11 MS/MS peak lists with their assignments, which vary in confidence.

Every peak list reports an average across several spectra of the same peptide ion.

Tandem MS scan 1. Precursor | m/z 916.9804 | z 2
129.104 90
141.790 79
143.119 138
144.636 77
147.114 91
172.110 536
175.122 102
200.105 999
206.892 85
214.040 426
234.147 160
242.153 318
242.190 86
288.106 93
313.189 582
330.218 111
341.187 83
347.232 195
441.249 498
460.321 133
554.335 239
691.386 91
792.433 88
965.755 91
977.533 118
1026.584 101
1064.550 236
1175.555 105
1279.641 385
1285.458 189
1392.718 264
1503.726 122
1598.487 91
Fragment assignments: y1 +K at 147.114, y2 +S at 234.147, y3 +L at 347.232, y4 +L at 460.321, y6 +C[Carbamidomethyl]A at 691.386, y7 +T at 792.433, y10 +SGQ at 1064.550, y12 +SQ at 1279.641, y13 +I at 1392.718, b2 +[Carbamidomethyl]-AA at 200.105, b3 +L at 313.189, b4 +Q at 441.249, b5 +I at 554.335, y1-H2O at 129.104, a2 at 172.110, LQ internal at 242.153
Peptide call: [Carbamidomethyl]-AALQISQSGQTC[Carbamidomethyl]ALLSK, probability 0.99
Modifications: carbamidomethylation on the N-terminus and carbamidomethylation on C12
Formula: C76H133N23O27S
Taxon: Escherichia coli

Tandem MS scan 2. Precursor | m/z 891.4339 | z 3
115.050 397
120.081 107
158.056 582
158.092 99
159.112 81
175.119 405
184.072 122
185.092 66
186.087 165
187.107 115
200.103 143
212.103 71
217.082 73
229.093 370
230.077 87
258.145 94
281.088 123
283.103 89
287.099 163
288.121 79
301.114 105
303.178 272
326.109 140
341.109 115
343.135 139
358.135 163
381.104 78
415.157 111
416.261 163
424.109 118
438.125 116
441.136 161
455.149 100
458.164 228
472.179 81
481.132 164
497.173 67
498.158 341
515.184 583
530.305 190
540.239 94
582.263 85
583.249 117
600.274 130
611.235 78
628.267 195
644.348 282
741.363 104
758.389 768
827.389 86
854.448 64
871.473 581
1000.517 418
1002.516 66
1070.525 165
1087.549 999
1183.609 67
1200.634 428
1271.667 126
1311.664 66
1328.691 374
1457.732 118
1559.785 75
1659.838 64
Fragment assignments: y1 +R at 175.119, y2 +Q at 303.178, y3 +L at 416.261, y4 +N at 530.305, y5 +N at 644.348, y6 +N at 758.389, y7 +I at 871.473, y8 +E at 1000.517, y9 +S at 1087.549, y10 +L at 1200.634, y11 +A at 1271.667, y12 +G at 1328.691, y13 +E at 1457.732, y15 +TT at 1659.838, b1 +[Carbamyl]-N at 158.056, b2 +A at 229.093, b3 +N at 343.135, b4 +D at 458.164, b5 +G at 515.184, b6 +I at 628.267, y1-NH3 at 158.092, y6-NH3 at 741.363, y7-NH3 at 854.448, y9-NH3 at 1070.525, y10-NH3 at 1183.609, y12-NH3 at 1311.664, b3-NH3 at 326.109, b4-NH3 at 441.136, b5-H2O at 497.173, b5-NH3 at 498.158, a6 at 600.274, SV-CO internal at 159.112, AN internal at 186.087, SV internal at 187.107, AQ internal at 200.103, SE internal at 217.082, ND internal at 230.077, GIS internal at 258.145, NDG internal at 287.099, TEG internal at 288.121, AND internal at 301.114, ANDG internal at 358.135
Peptide call: [Carbamyl]-NANDGISVAQTTEGALSEINNNLQR, probability 0.99
Modifications: carbamylation on the N-terminus
Formula: C107H178N36O44
Taxon: Escherichia coli

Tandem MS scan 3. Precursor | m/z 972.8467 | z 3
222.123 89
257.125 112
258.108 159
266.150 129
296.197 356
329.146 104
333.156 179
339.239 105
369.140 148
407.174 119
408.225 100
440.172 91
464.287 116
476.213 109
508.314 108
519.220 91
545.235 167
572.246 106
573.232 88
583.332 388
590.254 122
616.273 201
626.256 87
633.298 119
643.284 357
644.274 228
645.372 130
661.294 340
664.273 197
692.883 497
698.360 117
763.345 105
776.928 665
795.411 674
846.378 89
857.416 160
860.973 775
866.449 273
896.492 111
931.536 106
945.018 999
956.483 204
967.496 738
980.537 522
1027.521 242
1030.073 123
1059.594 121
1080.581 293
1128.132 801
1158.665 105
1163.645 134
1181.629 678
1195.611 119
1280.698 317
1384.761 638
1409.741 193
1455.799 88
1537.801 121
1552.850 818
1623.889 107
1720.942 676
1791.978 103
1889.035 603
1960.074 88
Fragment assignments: y4 at 508.314, y5 +H at 645.372, b3 +FGQ at 333.156, b5 +GE at 519.220, b6 +A at 590.254, b7 +A at 661.294, b9 +PV at 857.416, b10 +V at 956.483, b11 +A at 1027.521, b13 +PA at 1195.611, b6-H2O at 572.246, b6-NH3 at 573.232, b7-H2O at 643.284, a7 at 633.298
Peptide call: FGQGEAAPVVAPAPAPAPEVQTK[Carboxymethyl]HFTLK, probability 0.90
Modifications: carboxymethylation on K23
Formula: C134H206N34O39
Taxon: Escherichia coli

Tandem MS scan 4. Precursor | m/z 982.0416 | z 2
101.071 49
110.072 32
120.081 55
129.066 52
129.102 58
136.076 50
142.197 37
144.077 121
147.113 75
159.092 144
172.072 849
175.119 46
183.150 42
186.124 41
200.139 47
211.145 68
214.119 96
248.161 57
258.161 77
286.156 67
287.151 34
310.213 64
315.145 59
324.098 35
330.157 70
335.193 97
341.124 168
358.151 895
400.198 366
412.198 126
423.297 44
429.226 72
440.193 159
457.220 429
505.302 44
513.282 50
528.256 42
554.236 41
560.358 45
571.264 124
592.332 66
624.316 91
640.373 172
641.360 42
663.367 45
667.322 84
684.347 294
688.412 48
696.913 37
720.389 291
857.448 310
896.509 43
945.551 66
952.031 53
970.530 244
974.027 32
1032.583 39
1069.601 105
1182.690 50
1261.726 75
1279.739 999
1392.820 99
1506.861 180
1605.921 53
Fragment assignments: y1 +K at 147.113, y2 +T at 248.161, y3 +S at 335.193, y5 +GL at 505.302, y6 +S at 592.332, y7 +A at 663.367, y8 +G at 720.389, y9 +H at 857.448, y9 2+ at 429.226, y10 +L at 970.530, y11 +V at 1069.601, y12 +L at 1182.690, y13 +P at 1279.739, y13 2+ at 640.373, y14 +L at 1392.820, y14 2+ at 696.913, y15 +N at 1506.861, y16 +V at 1605.921, y17 2+ +W at 896.509, b1 +[Carbamyl]-Q at 172.072, b2 +W at 358.151, b3 +V at 457.220, b4 +N at 571.264, b5 +L at 684.347, y1-H2O at 129.102, y13-H2O at 1261.726, b2-NH3 at 341.124, b3-NH3 at 440.193, b4-NH3 at 554.236, b5-NH3 at 667.322, a1 at 144.077, a2 at 330.157, GA internal at 129.066, LP-CO internal at 183.150, VN-CO internal at 186.124, LP internal at 211.145, VN internal at 214.119, WV-CO internal at 258.161, WV internal at 286.156, PLV internal at 310.213, WVN internal at 400.198, LPLV internal at 423.297, WVNL internal at 513.282, PLVLH internal at 560.358, imm Q at 101.071, imm H at 110.072, imm W at 159.092
Peptide call: [Carbamyl]-QWVNLPLVLHGASGLSTK, probability 0.99
Modifications: carbamylation on the N-terminus
Formula: C89H143N25O25
Taxon: Escherichia coli

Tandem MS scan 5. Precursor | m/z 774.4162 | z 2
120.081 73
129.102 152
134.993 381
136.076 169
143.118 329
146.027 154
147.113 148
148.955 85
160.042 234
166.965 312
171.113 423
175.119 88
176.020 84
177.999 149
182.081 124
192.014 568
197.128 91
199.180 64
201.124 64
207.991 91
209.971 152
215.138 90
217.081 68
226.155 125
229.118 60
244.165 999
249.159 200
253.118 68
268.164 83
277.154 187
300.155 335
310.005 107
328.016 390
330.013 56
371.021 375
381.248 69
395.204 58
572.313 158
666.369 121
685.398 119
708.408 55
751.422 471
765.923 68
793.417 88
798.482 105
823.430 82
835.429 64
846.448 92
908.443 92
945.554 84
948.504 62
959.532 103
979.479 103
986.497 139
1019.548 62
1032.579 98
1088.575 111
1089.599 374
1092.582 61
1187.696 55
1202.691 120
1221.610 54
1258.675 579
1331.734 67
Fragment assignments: y1 +K at 147.113, y2 +P at 244.165, y5 +GRD at 572.313, y6 +L at 685.398, y7 +L at 798.482, y8 +F at 945.554, y9 +S at 1032.579, y10 +G at 1089.599, y11 +I at 1202.691, y12 +E at 1331.734, y12 2+ at 666.369, y1-H2O at 129.102, y2-H2O at 226.155, EIG internal at 300.155, imm F at 120.081
Peptide call: [Methylthio]-AVEIGSFLLGRDPK, probability 0.99
Modifications: methylthio (MMTS) blocking on the N-terminus
Formula: C69H114N18O20S
Taxon: Escherichia coli

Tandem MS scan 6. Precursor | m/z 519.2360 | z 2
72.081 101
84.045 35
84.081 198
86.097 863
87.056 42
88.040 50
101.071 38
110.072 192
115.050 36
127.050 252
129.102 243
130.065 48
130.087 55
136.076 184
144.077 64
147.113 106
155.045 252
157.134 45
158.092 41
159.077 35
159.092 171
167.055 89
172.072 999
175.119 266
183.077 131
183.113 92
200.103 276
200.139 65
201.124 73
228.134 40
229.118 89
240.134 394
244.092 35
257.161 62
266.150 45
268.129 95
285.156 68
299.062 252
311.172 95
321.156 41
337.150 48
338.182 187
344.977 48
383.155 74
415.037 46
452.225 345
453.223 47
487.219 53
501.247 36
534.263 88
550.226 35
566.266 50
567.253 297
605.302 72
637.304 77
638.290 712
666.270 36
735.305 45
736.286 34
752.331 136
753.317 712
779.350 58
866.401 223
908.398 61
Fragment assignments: y1 +R at 175.119, y2 +Y at 338.182, y3 +N at 452.225, y4 +N[Deamidated] at 567.253, y5 +A at 638.290, y6 +D at 753.317, y7 +L at 866.401, b2 +GN at 172.072, b3 +L at 285.156, y1-NH3 at 158.092, y2-NH3 at 321.156, y4-NH3 at 550.226, y6-H2O at 735.305, y6-NH3 at 736.286, b2-NH3 at 155.045, b3-NH3 at 268.129, b4-NH3 at 383.155, a2 at 144.077, a3 at 257.161, NL-CO internal at 200.139, LD-CO internal at 201.124, NL internal at 228.134, LD internal at 229.118, imm L/I at 86.097, imm N at 87.056, imm D at 88.040, imm Y at 136.076, y3 isotope at 453.223
Peptide call: GNLDAN[Deamidated]NYR, probability 0.70; or GNIDAN[Deamidated]NYR, probability 0.20; or GNIDANN[Deamidated]YR, probability 0.05

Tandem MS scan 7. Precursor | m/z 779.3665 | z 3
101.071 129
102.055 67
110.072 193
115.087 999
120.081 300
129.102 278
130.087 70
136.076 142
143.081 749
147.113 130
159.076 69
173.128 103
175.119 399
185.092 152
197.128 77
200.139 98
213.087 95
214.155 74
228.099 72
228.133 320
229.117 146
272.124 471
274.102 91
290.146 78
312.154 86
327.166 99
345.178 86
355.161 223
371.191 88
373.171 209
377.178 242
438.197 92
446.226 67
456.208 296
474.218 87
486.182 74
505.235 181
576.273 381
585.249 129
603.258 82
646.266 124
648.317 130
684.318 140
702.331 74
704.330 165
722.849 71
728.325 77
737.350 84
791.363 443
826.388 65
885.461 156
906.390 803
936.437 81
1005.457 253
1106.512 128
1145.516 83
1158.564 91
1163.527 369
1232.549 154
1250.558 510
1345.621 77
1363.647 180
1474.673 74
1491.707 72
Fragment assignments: y1 +R at 175.119, y2 +D at 290.146, y3 +S at 377.178, y4 +Q at 505.235, y5 +A at 576.273, y6 +Q at 704.330, y7 +S at 791.363, y8 +D at 906.390, y9 +V at 1005.457, y10 +T at 1106.512, y11 +G at 1163.527, y12 +S at 1250.558, y13 +L at 1363.647, y14 +Q at 1491.707, b2 +VE at 229.117, y11-H2O at 1145.516, y12-H2O at 1232.549, y13-H2O at 1345.621, y14-NH3 at 1474.673, y14-H2O 2+ at 737.350, b3-H2O at 312.154, GT internal at 159.076, VQ-CO internal at 200.139, VQ internal at 228.133, SGTV internal at 345.178, GTVD internal at 373.171, imm Q at 101.071, imm E at 102.055
Peptide call: VETTD[Carboxy]GVVQLSGTVDSQAQSDR, probability 0.99
Modifications: carboxylation on D5
Formula: C93H154N28O42
Taxon: Escherichia coli

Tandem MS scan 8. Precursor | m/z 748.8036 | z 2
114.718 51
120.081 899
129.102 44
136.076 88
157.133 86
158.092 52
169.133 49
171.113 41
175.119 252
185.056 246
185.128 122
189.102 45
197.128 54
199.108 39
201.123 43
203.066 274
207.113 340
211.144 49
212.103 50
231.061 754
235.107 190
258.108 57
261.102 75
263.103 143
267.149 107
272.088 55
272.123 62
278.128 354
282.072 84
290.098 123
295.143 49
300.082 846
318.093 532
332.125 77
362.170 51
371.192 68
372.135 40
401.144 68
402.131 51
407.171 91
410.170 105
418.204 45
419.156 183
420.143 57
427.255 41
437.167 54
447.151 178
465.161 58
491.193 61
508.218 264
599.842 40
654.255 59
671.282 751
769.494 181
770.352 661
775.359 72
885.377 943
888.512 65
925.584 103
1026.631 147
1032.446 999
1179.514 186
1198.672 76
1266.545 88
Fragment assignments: y1 +R at 175.119, y2 +C at 278.128, y3 +E at 407.171, y4 +T at 508.218, y5 +Y at 671.282, y6 +V at 770.352, y7 +D at 885.377, y8 +F at 1032.446, y9 +F at 1179.514, y10 +S at 1266.545, b2 +DD at 231.061, b3 +S at 318.093, b4 +F at 465.161, y1-NH3 at 158.092, y2-NH3 at 261.102, y4-NH3 at 491.193, y5-NH3 at 654.255, b3-H2O at 300.082, b4-H2O at 447.151, a2 at 203.066, a3 at 290.098, a4 at 437.167, SF-CO internal at 207.113, SF internal at 235.107, FD internal at 263.103, FF-CO internal at 267.149, FF internal at 295.143, FDV internal at 362.170, FFD internal at 410.170, imm F at 120.081, imm Y at 136.076
Peptide call: DDSFFDVYTECR, probability 0.99
Modifications: none
Formula: C65H89N15O24S
Taxon: Escherichia coli

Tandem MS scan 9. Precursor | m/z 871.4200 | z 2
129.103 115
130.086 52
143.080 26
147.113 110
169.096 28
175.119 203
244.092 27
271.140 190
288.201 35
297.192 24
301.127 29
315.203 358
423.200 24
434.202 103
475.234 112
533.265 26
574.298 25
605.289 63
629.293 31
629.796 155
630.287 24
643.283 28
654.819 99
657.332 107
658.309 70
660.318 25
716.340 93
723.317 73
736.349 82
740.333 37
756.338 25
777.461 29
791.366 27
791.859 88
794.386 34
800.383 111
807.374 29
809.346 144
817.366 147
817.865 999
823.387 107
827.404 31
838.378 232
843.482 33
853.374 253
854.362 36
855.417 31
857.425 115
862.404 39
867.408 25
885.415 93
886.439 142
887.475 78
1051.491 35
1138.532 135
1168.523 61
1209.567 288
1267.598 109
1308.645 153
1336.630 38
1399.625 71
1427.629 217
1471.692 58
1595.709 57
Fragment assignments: y1 +K at 147.113, y3 +PA at 315.203, y4 +C[Carbamidomethyl] at 475.234, y5 +V at 574.298, y8 +PGE at 857.425, y9 +H[Carbamidomethyl] at 1051.491, y10 +S at 1138.532, y11 +A at 1209.567, y11 2+ at 605.289, y12 +V at 1308.645, y12 2+ at 654.819, y13 +Y at 1471.692, y13 2+ at 736.349, y14 2+ +Q at 800.383, b2 +AA at 143.080, b3 +Q at 271.140, b4 +Y at 434.202, b5 +V at 533.265, b8 +ASH[Carbamidomethyl] at 885.415, b11 +PGE at 1168.523, b12 +V at 1267.598, b13 +C[Carbamidomethyl] at 1427.629, b15 +PA at 1595.709, y1-H2O at 129.103, y1-NH3 at 130.086, y3-H2O at 297.192, y14-H2O 2+ at 791.366, y14-NH3 2+ at 791.859, y15-NH3 2+ at 827.404, b8-H2O at 867.408, a13 at 1399.625, p-H2O 2+ at 862.404, PA internal at 169.096
Peptide call: AAQYVASH[Carbamidomethyl]PGEVC[Carbamidomethyl]PAK, probability 0.99
Modifications: carbamidomethylation on H8 and carbamidomethylation on C13
Formula: C75H116N22O24S
Taxon: Escherichia coli

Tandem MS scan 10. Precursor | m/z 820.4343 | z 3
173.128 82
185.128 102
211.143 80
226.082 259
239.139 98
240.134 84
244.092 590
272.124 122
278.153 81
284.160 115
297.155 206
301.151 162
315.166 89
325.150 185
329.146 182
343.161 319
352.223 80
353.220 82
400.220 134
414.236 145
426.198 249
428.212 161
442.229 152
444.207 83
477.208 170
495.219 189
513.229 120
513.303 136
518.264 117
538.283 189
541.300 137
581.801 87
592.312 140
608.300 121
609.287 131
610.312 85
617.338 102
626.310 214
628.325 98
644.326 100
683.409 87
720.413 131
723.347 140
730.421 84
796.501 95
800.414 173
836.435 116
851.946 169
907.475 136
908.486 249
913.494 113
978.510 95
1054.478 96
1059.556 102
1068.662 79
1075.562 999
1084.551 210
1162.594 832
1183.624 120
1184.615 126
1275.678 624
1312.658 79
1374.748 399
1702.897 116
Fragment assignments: y2 +MK at 278.153, y4 2+ +K[Carboxymethyl]E at 297.155, y16 at 1702.897, y16 2+ at 851.946, b2 +EN at 244.092, b3 +V at 343.161, b4 +T at 444.207, b6 +SI at 644.326, b11 at 1084.551, b12 +V at 1183.624, b2-H2O at 226.082, b3-H2O at 325.150, b4-H2O at 426.198, b5-H2O at 513.229, b6-H2O at 626.310, a3 at 315.166, PAA internal at 240.134, PAAL internal at 353.220, b12 isotope at 1184.615
Peptide call: ENVTSIIGNGVVLSPAALMK[Carboxymethyl]EMK, probability 0.90
Modifications: carboxymethylation on K20
Formula: C106H183N27O35S2
Taxon: Escherichia coli

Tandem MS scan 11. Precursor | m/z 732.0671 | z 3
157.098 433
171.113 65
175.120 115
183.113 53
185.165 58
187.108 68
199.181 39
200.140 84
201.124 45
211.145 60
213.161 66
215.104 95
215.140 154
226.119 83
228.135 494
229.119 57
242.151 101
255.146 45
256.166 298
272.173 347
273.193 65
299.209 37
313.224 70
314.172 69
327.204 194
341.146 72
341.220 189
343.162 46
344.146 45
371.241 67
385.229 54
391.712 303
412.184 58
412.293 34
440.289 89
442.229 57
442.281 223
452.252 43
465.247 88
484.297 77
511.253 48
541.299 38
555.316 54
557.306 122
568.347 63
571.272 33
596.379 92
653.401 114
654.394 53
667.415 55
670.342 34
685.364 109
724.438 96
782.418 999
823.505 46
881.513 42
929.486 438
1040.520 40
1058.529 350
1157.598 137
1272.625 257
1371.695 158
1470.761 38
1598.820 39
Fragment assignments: y1 +R at 175.120, y2 +P at 272.173, y3 +V at 371.241, y4 +A at 442.281, y5 +D at 557.306, y6 +Q at 685.364, y7 +P at 782.418, y7 2+ at 391.712, y8 +F at 929.486, y8 2+ at 465.247, y9 +E at 1058.529, y10 +V at 1157.598, y11 +D at 1272.625, y12 +V at 1371.695, y13 +V at 1470.761, y15 +GA at 1598.820, b1 +[Carbamyl]-I at 157.098, b2 +V at 256.166, b5 +QVI at 596.379, b6 +G at 653.401, b7 +A at 724.438, b8 +V at 823.505, y2-NH3 at 255.146, y9-H2O at 1040.520, IG internal at 171.113, VI-CO internal at 185.165, VD-CO internal at 187.108, VQ-CO internal at 200.140, VE-CO internal at 201.124, VI internal at 213.161, VD internal at 215.104, PQ internal at 226.119, VQ internal at 228.135, VE internal at 229.119, IGA internal at 242.151, VVD internal at 314.172, VQV internal at 327.204, PQD internal at 341.146, QVI internal at 341.220, DVE internal at 344.146, PQDA internal at 412.184, VQVI internal at 440.289, PQDAV internal at 511.253, b6 isotope at 654.394
Peptide call: [Carbamyl]-IVQVIGAVVDVEFPQDAVPR, probability 0.99
Modifications: carbamylation on the N-terminus
Formula: C99H160N26O30
Taxon: Escherichia coli

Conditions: The sample material stems from Escherichia coli. Fragmented using HCD.